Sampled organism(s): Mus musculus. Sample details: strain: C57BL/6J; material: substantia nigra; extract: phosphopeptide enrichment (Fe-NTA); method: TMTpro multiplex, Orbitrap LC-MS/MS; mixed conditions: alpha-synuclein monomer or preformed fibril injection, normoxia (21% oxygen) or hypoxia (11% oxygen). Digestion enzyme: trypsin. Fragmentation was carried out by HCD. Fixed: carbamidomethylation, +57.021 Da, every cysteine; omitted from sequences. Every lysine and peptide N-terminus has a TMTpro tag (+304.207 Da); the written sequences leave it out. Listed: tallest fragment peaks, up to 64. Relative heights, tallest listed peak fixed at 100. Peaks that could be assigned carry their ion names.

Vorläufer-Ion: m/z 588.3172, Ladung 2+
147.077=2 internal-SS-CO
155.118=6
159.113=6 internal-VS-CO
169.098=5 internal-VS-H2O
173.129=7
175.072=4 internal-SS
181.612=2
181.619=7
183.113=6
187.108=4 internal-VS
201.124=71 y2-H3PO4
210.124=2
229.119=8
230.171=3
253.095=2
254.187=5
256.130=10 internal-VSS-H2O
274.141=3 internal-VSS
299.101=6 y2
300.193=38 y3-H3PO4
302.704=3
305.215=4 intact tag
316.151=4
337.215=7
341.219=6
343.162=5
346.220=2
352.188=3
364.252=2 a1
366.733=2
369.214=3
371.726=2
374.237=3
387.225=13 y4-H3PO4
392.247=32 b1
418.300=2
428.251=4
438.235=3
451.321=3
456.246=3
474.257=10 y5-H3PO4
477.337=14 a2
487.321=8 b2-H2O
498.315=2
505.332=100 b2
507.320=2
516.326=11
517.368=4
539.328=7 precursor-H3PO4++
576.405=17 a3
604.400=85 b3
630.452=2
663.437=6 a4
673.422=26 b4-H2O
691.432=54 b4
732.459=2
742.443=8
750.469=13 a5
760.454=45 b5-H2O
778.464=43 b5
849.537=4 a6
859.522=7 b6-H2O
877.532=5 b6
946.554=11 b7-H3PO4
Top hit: SLVSSVS[Phospho]L
Match confidence: 99%
Molecular formula: C42[13C]7H88N9[15N]2O19P | Precursor mass error: +2.3 ppm | Protein match: Tetratricopeptide repeat protein 39A (Ttc39a, A2ACP1) | Residues: 571-578 | Organism: Mus musculus